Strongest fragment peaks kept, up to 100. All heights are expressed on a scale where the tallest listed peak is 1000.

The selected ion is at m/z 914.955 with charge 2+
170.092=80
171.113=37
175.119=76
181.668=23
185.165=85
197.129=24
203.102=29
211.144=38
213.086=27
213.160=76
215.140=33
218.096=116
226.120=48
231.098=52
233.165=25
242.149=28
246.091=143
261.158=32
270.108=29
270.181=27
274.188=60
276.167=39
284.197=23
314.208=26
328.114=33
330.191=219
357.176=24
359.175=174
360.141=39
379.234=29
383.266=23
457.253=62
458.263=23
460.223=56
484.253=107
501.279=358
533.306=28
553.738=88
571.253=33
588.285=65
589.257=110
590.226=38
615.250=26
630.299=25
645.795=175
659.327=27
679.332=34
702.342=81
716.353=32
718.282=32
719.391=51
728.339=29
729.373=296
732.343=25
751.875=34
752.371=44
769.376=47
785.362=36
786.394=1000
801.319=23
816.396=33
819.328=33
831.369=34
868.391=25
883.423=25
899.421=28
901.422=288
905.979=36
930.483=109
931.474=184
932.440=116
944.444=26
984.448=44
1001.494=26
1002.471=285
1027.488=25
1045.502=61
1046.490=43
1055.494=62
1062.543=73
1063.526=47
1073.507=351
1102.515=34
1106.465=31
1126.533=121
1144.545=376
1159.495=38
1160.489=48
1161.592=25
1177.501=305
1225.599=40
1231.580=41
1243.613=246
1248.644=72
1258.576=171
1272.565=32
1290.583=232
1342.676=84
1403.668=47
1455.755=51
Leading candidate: FIISHEGDPMSQAGIAR (prob. 90%)
Modifications: none
Chemical formula: C79H125N23O25S
Intensity explained: 6%
Bonds covered: 7 of 16
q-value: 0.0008
Source protein: Siderophore exporter MmpL5 (mmpL5, P9WJV1)
Residues: 718-734
Measured neutral mass: 1827.895 Da
Residues the ladder does not order: F1-I2, S4-H5, P9-A16
Peak identities: {"y1": 175.119, "a2": 233.165, "b2": 261.158, "y14^2": 728.339, "y8-NH3": 816.396, "b8": 899.421, "y9": 930.483, "y10-H2O": 1027.488, "y10": 1045.502, "y11": 1102.515, "y12": 1231.580}
Apparently also in the isolation window: NM(+15.99)ITGAAQMDGAILVVAATDGPMPQTR (3+, m/z 915.79): y2 276.167, y4 501.279, y6 729.373, y7 786.394, y8 901.422, y9 1002.471, y10 1073.507, b11 1106.465, y11 1144.545, b12 1177.501, y12 1243.613, b13 1290.583, y13 1342.676, b14 1403.668, y14 1455.755

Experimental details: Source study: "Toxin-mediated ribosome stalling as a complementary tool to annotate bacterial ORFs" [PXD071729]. The origin of the sample is Mycobacterium tuberculosis H37Rv. The digest was prepared with trypsin. The spectra were recorded on Orbitrap Eclipse.